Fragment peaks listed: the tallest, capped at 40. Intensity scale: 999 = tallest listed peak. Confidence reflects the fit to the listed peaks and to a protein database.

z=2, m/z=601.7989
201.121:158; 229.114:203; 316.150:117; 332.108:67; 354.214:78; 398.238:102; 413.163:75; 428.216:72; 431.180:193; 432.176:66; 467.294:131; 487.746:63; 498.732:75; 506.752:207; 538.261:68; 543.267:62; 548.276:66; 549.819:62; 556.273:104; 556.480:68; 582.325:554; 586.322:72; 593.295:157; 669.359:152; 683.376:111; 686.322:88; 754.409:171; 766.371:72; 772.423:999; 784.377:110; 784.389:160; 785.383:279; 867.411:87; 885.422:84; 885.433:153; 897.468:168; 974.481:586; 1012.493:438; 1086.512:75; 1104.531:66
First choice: VESDPKQLDTA
Posterior probability: 99%
Also possible: none in contention
Chemical formula: C50H83N13O21
Monoisotopic mass: 1201.5826 Da
Explained peaks:
201.121:158 = a2; 229.114:203 = b2; 316.150:117 = b3; 332.108:67 = ESD internal; 354.214:78 = PKQ internal; 398.238:102 = unknown; 413.163:75 = b4-H2O; 428.216:72 = SDPK internal; 431.180:193 = b4; 432.176:66 = unknown; 467.294:131 = unknown; 487.746:63 = y9(2+); 498.732:75 = unknown; 506.752:207 = b9(2+); 538.261:68 = unknown; 543.267:62 = y10-H2O(2+); 548.276:66 = b10-H2O(2+); 549.819:62 = unknown; 556.273:104 = unknown; 556.480:68 = unknown; 582.325:554 = PKQLD internal; 586.322:72 = unknown; 593.295:157 = prec-NH3(2+); 669.359:152 = unknown; 683.376:111 = PKQLDT internal; 686.322:88 = unknown; 754.409:171 = y7-H2O; 766.371:72 = b7-H2O; 772.423:999 = y7; 784.377:110 = unknown; 784.389:160 = b7; 785.383:279 = unknown; 867.411:87 = unknown; 885.422:84 = unknown; 885.433:153 = unknown; 897.468:168 = b8; 974.481:586 = y9; 1012.493:438 = b9; 1086.512:75 = y10-NH3; 1104.531:66 = unknown

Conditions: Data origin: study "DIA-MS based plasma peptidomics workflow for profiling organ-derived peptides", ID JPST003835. The analysed material came from Mus musculus. Experimental condition: material: kidney; extract: endogenous peptide extract. Digestion enzyme: none used. Acquisition instrument: timsTOF HT.